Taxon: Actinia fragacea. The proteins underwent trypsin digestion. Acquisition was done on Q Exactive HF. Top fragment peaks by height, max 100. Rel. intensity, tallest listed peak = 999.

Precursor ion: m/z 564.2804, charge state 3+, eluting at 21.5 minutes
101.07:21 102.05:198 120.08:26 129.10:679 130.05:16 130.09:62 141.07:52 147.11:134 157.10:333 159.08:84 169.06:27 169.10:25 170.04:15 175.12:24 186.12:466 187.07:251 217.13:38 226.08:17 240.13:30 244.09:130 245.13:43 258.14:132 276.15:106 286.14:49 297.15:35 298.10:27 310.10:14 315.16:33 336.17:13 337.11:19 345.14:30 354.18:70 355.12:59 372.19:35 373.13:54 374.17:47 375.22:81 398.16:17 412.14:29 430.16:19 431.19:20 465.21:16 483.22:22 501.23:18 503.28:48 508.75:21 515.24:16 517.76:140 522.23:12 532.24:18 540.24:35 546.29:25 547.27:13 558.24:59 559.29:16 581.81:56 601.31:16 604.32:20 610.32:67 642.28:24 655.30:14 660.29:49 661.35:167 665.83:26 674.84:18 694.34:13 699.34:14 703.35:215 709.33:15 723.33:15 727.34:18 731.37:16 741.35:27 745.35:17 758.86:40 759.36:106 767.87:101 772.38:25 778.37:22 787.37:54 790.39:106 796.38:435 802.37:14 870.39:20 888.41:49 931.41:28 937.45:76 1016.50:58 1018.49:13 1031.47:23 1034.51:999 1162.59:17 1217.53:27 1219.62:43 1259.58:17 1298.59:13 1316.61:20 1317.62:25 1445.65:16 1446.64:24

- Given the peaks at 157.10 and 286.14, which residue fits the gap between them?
  Delta = 129.04; match: glutamate (E) (residue mass 129.04).

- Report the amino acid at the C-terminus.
  The residue is lysine (K).

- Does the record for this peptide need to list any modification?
  Modifications to report: none.

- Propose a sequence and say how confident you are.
  VGEGEGKPFEGTQVEK
Probability: 99%

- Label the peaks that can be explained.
  1034.51 [y(9)] | 129.10 [a(2)] | 186.12 [internal-GK] | 796.38 [y(15)++] | 157.10 [b(2)] | 187.07 [internal-GE] | 703.35 [y(13)++] | 102.05 [immonium E] | 661.35 [y(6)] | 517.76 [y(9)++] | 147.11 [y(1)] | 258.14 [a(3)] | 244.09 [internal-GEG] | 759.36 [y(14)-NH3++] | 276.15 [y(2)] | 790.39 [y(7)] | 767.87 [y(14)++] | 159.08 [internal-GT] | 375.22 [y(3)] | 937.45 [y(8)] | 610.32 [y(11)++] | 130.09 [y(1)-NH3] | 1016.50 [y(9)-H2O] | 581.81 [y(10)++] | 787.37 [y(15)-H2O++] | 373.13 [internal-GEGE] | 141.07 [internal-GT-H2O] | 286.14 [b(3)] | 660.29 [internal-PFEGTQ] | 503.28 [y(4)] | 374.17 [internal-PFE] | 1219.62 [y(11)] | 245.13 [internal-PF] | 758.86 [y(14)-H2O++] | 217.13 [internal-PF-CO] | 372.19 [internal-GEGK] | 297.15 [internal-EGK-H2O] | 315.16 [internal-EGK] | 169.06 [internal-GE-H2O] | 120.08 [immonium F] | 665.83 [y(12)-H2O++] | 772.38 [y(7)-H2O] | 1317.62 [b(13) isotope] | 101.07 [immonium Q] | 508.75 [y(9)-H2O++] | 1316.61 [b(13)] | 604.32 [y(5)] | 431.19 [internal-PFEG] | 674.84 [y(12)++] | 532.24 [internal-PFEGT] | 226.08 [internal-GEG-H2O] | 601.31 [y(11)-H2O++] | 699.34 [b(14)-H2O++] | 1298.59 [b(13)-H2O] | 694.34 [y(13)-H2O++]

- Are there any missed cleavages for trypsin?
  None present.

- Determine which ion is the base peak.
  You are looking at y(9) at m/z 1034.51, which corresponds to the last 9 residues (PFEGTQVEK), charge 1+.

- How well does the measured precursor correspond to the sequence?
  The m/z calculates to 564.2809, so the error is -1.0 ppm.

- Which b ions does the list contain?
  b2, b3 and b13.